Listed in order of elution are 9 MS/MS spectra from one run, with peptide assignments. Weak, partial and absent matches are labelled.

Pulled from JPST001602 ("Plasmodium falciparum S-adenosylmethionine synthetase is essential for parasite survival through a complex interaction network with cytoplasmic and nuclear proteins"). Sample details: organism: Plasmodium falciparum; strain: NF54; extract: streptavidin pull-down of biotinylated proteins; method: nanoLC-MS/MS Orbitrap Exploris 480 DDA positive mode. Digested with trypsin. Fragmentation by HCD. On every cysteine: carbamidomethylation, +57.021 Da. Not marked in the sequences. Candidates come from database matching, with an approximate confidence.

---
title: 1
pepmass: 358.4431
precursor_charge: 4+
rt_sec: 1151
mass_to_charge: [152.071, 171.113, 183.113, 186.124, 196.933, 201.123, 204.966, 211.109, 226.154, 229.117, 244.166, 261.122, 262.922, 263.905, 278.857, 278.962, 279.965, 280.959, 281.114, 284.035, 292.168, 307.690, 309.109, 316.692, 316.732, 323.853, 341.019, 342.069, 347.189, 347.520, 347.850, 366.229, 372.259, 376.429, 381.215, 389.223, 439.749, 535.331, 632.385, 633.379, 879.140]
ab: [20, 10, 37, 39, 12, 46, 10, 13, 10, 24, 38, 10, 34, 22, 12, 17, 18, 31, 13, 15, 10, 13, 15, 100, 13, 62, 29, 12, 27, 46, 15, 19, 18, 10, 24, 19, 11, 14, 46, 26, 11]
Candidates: {"NSCNIPIPPPPPK": "80%"}
Fragment annotation: 244.166 -> y2 | 171.113 -> y3++ | 535.331 -> y5 | 632.385 -> y6 | 316.692 -> y6++ | 226.154 -> y2-H2O | 292.168 -> int PPP | 389.223 -> int PPPP

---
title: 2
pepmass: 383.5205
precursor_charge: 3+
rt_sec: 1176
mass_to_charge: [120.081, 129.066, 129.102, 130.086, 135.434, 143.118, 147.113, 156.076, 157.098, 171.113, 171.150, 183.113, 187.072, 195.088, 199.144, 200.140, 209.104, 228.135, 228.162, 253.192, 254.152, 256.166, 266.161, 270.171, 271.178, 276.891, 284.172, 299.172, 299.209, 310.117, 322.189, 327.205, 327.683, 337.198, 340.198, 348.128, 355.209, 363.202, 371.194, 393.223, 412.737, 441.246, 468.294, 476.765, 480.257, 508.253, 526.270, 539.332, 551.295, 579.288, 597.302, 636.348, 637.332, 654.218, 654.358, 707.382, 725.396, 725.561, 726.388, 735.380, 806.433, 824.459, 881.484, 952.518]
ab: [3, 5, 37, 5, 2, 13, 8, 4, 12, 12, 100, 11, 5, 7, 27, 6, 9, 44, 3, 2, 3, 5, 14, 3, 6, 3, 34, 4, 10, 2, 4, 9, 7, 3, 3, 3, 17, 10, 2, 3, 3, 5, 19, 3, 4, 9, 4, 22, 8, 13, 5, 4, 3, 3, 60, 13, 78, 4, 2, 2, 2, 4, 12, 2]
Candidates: no peptide assigned

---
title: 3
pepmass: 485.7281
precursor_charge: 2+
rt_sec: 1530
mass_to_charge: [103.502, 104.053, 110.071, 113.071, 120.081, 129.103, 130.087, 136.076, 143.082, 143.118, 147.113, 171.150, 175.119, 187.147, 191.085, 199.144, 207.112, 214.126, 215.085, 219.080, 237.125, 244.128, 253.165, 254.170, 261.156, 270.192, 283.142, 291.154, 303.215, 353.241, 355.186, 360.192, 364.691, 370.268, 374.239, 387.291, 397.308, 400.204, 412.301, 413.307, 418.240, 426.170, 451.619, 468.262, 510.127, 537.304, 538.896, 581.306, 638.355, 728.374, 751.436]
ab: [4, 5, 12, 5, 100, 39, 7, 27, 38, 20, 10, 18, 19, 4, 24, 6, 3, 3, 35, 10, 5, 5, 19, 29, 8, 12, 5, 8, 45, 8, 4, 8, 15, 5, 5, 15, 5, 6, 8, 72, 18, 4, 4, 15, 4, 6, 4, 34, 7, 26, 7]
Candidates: unidentified

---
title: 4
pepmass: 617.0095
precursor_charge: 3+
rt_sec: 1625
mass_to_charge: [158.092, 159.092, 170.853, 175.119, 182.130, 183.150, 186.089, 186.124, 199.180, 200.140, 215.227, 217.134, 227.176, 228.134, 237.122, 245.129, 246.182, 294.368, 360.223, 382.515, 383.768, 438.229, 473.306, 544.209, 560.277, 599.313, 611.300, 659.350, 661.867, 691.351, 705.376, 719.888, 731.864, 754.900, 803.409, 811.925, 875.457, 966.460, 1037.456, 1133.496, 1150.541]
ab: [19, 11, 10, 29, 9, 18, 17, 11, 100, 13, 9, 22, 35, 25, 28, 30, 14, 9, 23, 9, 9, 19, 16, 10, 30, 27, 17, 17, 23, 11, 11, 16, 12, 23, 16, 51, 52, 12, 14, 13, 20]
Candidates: {"IINADTDQTKYIINVK": "90%"}
Precursor mass error: +4.0 ppm; Backbone bonds with an ion: 6 of 15; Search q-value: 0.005
Fragment annotation: 246.182 -> y2 | 360.223 -> y3 | 473.306 -> y4 | 661.867 -> y11++ | 754.900 -> y13++ | 811.925 -> y14++ | 227.176 -> b2 | 803.409 -> y14-NH3++ | 611.300 -> b6-NH3 | 199.180 -> a2

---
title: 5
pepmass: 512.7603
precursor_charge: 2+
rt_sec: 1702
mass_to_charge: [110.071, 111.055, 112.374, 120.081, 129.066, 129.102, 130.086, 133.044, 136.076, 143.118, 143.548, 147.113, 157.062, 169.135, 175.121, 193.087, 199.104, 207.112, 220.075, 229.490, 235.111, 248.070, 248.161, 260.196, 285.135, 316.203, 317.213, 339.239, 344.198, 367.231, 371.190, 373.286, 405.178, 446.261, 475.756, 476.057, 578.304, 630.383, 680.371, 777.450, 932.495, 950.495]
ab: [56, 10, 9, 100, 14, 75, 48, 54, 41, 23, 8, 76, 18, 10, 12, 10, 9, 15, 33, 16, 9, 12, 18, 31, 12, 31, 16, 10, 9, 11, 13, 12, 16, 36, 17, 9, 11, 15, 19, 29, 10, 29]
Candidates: {"CSFDAAILK": "85%"}
Precursor mass error: +0.1 ppm; Backbone bonds with an ion: 4 of 8; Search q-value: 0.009
Fragment annotation: 147.113 -> y1 | 260.196 -> y2 | 630.383 -> y6 | 777.450 -> y7 | 248.070 -> b2 | 129.102 -> y1-H2O | 130.086 -> y1-NH3 | 133.044 -> a1 | 220.075 -> a2 | 371.190 -> int DAAI | 405.178 -> int FDAA | 120.081 -> immonium F

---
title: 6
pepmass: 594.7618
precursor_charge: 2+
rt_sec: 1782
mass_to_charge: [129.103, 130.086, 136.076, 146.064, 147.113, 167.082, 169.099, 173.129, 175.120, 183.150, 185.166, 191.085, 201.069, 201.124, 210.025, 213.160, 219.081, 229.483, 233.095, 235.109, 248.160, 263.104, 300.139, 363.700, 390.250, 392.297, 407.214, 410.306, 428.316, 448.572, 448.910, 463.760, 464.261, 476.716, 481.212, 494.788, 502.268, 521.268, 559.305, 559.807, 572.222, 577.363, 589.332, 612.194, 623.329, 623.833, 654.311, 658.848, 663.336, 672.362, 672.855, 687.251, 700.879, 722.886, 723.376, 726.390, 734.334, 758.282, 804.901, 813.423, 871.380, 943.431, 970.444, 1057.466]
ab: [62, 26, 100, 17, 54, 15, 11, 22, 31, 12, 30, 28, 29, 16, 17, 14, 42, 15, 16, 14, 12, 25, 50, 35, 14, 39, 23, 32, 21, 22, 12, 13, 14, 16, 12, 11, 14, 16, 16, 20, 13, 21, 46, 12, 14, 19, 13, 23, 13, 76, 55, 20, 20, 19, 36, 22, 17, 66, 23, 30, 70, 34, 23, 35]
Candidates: {"MSCSKAYGER": "45%"}
Fragment annotation: 175.120 -> y1 | 723.376 -> y6 | 970.444 -> y8 | 1057.466 -> y9 | 219.081 -> b2 | 476.716 -> y8-H2O++ | 201.069 -> b2-H2O | 191.085 -> a2 | 136.076 -> immonium Y

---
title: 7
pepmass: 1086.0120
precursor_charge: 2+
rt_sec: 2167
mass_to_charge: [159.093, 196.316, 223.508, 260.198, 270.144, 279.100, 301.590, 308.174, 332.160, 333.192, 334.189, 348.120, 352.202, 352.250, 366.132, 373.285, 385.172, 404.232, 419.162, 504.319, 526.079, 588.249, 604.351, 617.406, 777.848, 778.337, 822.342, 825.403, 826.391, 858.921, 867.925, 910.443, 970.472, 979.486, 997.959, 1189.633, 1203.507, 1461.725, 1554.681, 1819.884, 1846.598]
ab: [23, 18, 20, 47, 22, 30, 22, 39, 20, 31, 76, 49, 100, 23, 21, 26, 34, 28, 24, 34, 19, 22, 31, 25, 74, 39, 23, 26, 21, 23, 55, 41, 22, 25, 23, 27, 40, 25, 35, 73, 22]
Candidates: not identified

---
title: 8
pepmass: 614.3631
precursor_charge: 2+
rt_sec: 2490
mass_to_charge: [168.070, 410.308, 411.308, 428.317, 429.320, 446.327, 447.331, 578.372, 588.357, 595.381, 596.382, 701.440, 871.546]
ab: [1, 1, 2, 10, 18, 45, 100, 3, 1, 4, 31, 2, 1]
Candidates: unknown

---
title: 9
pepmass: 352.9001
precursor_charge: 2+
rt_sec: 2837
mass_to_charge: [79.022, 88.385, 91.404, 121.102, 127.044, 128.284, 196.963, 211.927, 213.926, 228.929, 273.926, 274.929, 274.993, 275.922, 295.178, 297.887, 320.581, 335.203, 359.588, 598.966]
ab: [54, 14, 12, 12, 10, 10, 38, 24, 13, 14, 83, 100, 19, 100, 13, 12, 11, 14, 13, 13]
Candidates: no reliable match